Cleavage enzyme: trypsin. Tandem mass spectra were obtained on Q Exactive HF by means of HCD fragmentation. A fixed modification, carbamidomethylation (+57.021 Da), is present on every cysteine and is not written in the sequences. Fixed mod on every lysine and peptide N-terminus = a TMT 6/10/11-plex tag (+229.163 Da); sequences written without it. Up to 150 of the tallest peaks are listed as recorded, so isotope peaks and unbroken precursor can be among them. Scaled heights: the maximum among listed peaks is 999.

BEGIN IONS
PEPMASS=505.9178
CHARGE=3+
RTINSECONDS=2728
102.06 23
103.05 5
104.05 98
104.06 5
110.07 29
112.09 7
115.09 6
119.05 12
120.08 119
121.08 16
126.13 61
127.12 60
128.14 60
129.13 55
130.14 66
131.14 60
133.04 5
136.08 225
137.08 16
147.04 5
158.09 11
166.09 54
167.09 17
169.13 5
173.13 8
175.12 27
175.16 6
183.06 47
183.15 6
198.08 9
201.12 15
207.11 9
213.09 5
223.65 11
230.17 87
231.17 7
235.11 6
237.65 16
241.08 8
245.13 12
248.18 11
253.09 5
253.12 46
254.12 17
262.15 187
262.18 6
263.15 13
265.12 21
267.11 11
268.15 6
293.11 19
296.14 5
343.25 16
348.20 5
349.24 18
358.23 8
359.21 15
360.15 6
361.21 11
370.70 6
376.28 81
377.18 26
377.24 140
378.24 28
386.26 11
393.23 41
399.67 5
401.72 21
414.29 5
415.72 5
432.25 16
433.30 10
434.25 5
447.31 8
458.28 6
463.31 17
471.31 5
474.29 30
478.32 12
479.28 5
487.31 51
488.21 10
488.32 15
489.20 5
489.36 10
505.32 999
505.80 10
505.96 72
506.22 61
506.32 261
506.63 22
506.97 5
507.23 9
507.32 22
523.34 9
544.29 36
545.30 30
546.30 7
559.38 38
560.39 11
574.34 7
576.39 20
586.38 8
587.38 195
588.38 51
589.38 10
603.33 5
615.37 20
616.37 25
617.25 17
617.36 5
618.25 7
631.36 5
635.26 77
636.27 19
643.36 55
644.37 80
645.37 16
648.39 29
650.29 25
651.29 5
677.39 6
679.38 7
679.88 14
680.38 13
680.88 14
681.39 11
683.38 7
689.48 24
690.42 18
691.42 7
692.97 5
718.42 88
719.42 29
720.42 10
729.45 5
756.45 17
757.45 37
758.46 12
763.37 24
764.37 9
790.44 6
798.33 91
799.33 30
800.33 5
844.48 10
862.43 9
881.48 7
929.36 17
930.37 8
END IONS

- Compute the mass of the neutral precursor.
  1514.732 Da, where the mass equals 3 times (m/z − 1.00728).

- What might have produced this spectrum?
  FPLMYEEN[Deamidated]SR (firm)

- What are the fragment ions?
  175.12 y1 +R | 262.15 y2 +S | 377.18 y3 +N[Deamidated] | 635.26 y5 +EE | 798.33 y6 +Y | 399.67 y6++ | 929.36 y7 +M | 377.24 b1 +F | 474.29 b2 +P | 587.38 b3 +L | 718.42 b4 +M | 881.48 b5 +Y | 158.09 y1-NH3 | 245.13 y2-NH3 | 360.15 y3-NH3 | 488.21 y4-H2O | 617.25 y5-H2O | 349.24 a1 | 559.38 a3 | 690.42 a4 | 265.12 YE-CO internal | 293.11 YE internal | 102.06 imm(E) | 104.05 imm(M) | 112.09 imm(R-NH3) | 120.08 imm(F) | 136.08 imm(Y) | 230.17 whole tag | 126.13 reporter ion | 127.12 reporter ion | 128.14 reporter ion | 129.13 reporter ion | 130.14 reporter ion | 131.14 reporter ion | 121.08 imm(F) 13C | 137.08 imm(Y) 13C | 231.17 whole tag 13C | 263.15 y2 13C | 378.24 b1 13C | 588.38 b3 13C | 589.38 b3 13C2 | 618.25 y5-H2O 13C | 636.27 y5 13C | 691.42 a4 13C | 719.42 b4 13C | 720.42 b4 13C2 | 799.33 y6 13C | 800.33 y6 13C2 | 930.37 y7 13C

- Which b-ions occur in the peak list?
  b1, b2, b3, b4 and b5.